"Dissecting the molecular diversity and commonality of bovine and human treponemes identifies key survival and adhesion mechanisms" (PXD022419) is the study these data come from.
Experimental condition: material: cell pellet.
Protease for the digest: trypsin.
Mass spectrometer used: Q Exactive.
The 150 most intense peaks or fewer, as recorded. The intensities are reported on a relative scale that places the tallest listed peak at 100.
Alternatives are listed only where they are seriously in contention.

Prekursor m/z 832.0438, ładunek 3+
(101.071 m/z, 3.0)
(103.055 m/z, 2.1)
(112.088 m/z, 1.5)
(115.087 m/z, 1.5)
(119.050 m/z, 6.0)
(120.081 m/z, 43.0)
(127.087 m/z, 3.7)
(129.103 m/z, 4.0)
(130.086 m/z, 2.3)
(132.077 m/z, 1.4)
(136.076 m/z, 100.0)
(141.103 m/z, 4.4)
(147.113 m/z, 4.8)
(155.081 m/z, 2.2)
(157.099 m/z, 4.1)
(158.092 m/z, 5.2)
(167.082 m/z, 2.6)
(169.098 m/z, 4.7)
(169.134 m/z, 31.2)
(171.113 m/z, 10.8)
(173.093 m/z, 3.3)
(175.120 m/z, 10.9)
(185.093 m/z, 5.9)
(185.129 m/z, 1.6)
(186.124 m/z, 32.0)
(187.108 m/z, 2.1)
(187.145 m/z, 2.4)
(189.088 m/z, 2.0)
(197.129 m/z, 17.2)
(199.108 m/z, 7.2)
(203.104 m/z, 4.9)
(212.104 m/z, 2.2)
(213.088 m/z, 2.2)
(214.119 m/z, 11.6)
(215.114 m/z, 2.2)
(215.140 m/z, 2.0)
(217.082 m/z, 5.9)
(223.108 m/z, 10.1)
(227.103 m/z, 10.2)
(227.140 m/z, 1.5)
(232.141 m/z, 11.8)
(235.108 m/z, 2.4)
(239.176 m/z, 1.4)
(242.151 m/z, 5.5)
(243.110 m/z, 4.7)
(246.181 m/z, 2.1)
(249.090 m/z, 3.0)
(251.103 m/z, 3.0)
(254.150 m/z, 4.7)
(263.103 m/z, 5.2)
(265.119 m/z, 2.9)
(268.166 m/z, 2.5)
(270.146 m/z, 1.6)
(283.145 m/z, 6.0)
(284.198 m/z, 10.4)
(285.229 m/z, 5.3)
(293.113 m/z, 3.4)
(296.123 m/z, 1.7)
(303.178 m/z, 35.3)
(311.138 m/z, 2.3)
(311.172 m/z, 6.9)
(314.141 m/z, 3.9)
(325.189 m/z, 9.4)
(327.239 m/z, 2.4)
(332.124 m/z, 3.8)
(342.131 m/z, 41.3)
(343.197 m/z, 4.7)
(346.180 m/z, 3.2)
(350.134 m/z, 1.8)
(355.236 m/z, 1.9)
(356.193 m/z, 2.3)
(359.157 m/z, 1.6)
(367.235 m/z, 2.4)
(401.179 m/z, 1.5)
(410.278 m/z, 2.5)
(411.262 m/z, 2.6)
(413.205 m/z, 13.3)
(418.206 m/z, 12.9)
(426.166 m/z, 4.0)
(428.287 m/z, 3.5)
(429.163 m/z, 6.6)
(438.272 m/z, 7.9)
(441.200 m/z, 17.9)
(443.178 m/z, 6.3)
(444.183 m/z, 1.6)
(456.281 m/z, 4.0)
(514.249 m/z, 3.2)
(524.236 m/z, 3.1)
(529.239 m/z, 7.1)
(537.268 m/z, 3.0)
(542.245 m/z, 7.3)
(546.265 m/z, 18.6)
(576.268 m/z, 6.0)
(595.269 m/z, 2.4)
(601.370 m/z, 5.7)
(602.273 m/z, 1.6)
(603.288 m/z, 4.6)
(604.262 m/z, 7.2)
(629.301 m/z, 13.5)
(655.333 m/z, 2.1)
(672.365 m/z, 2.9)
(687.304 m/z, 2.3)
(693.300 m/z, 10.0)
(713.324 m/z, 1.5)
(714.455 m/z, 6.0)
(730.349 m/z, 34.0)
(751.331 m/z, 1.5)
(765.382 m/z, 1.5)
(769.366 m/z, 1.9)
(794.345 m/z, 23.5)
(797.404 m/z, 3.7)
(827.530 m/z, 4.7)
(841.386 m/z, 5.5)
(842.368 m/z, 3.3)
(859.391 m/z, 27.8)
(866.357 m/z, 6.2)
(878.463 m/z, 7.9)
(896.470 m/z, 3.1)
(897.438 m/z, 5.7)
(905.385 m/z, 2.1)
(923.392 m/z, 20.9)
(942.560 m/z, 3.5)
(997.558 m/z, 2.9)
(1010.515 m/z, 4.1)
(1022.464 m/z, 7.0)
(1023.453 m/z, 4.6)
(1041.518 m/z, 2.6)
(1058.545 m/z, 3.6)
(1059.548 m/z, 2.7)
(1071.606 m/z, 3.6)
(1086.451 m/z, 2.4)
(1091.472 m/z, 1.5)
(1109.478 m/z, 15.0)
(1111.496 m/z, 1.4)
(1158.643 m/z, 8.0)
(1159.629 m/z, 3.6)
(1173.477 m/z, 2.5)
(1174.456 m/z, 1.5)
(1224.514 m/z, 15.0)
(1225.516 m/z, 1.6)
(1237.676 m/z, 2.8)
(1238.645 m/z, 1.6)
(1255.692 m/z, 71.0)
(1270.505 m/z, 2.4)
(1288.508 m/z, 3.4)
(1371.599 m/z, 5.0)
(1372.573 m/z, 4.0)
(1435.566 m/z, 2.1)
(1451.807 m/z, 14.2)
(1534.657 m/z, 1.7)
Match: LGLATPEDVYFDSYETM[Oxidation]QDAGR [confident]
Modified residues: oxidation on M17 | Monoisotopic mass: 2493.1006 Da | Intensity explained: 51% | Backbone bonds with an ion: 17 of 21 | Observed mass: 2493.110 Da | Residues whose order the peaks leave open: L1-G2, P6-D8, Y10-F11
Fragment assignments:
175.12 y1
232.14 y2
303.18 y3
418.21 y4
546.27 y5
693.30 y6
794.35 y7
923.39 y8
1086.45 y9
1173.48 y10
1288.51 y11
171.11 b2
284.20 b3
355.24 b4
456.28 b5
797.40 b8
896.47 b9
158.09 y1-NH3
215.11 y2-NH3
401.18 y4-NH3
529.24 y5-NH3
629.30 y6-CH4SO
730.35 y7-CH4SO
859.39 y8-CH4SO
905.39 y8-H2O
1224.51 y11-CH4SO
1270.51 y11-H2O
1534.66 y13-CH4SO
438.27 b5-H2O
878.46 b9-H2O
1041.52 b10-H2O
327.24 a4
428.29 a5
242.15 int. GLA
270.15 int. ATP
332.12 int. FDS-H2O
342.13 int. PED
343.20 int. GLAT
350.13 int. FDS
426.17 int. YFD
441.20 int. PEDV
443.18 int. TPED
604.26 int. PEDVY
751.33 int. PEDVYF
101.07 immonium Q
112.09 immonium R-NH3
120.08 immonium F
136.08 immonium Y
444.18 int. TPED M+1
1225.52 y11-CH4SO M+1
Probably co-isolated: NVPVPSEDILNQIVK (2+), giving y1 147.11, b2 214.12, y2 246.18, b3 311.17, y5 601.37, y6 714.46, y8 942.56, y9 1071.61, y10 1158.64, y11 1255.69, y13 1451.81